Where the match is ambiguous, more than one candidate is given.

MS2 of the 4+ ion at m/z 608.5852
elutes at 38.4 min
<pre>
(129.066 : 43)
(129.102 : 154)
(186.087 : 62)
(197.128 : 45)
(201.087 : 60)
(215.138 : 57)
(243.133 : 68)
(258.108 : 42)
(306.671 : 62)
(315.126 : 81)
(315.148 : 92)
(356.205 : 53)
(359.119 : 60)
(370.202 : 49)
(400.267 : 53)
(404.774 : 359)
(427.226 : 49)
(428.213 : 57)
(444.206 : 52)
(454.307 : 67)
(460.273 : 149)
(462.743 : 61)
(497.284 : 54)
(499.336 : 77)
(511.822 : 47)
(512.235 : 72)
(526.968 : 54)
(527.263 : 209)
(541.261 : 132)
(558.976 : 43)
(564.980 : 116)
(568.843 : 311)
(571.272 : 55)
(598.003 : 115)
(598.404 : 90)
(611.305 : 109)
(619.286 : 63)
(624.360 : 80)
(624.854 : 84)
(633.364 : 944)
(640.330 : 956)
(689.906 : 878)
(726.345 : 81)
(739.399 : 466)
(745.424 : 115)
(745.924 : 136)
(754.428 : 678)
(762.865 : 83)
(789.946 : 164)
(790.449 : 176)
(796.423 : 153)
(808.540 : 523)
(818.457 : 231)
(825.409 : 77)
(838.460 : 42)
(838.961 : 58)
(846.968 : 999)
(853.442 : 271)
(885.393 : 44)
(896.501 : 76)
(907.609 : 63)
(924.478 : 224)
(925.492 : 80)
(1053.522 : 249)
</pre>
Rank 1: KPGEEVVGGAEIENDVPLVVRPK
Estimated confidence: 99%
Elemental formula: C107H179N29O35; Monoisotopic mass: 2430.3118 Da; Measured neutral mass: 2430.312 Da; Stretches of unproven order: K1-E5, P17-L18, R21-K23
Marked peaks: 129.07 int GA; 129.10 y1-H2O+; 186.09 int GGA; 197.13 int VP; 201.09 int AE; 215.14 int EI-CO; 243.13 int EI; 258.11 int GAE; 359.12 int END; 370.20 b7++; 400.27 y3+; 404.77 y7++; 427.23 b9++; 454.31 y8++; 460.27 y12+++; 462.74 b10++; 499.34 y4+; 511.82 y9++; 512.24 int PGEEV; 526.97 y14+++; 527.26 b11++; 541.26 b5+; 564.98 y16+++; 568.84 y10++; 598.00 y17+++; 598.40 y5+; 611.31 int PGEEVV; 624.36 y11-H2O++; 624.85 y11-NH3++; 633.36 y11++; 640.33 b6+; 689.91 y12++; 739.40 b7+; 745.42 y13-H2O++; 745.92 y13-H2O++ 13C; 754.43 y13++; 762.87 b15++; 789.95 y14++; 790.45 y14++ 13C; 796.42 b8+; 808.54 y7+; 818.46 y15++; 838.46 y16-NH3++; 838.96 y16-NH3++ 13C; 846.97 y16++; 853.44 b9+; 896.50 y17++; 907.61 y8+; 924.48 b10+; 1053.52 b11+

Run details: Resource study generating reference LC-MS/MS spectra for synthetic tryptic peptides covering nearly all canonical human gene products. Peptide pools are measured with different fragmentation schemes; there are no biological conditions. Sample details: run type: standard. Fragmentation technique: HCD. The sample consists of synthetic peptides.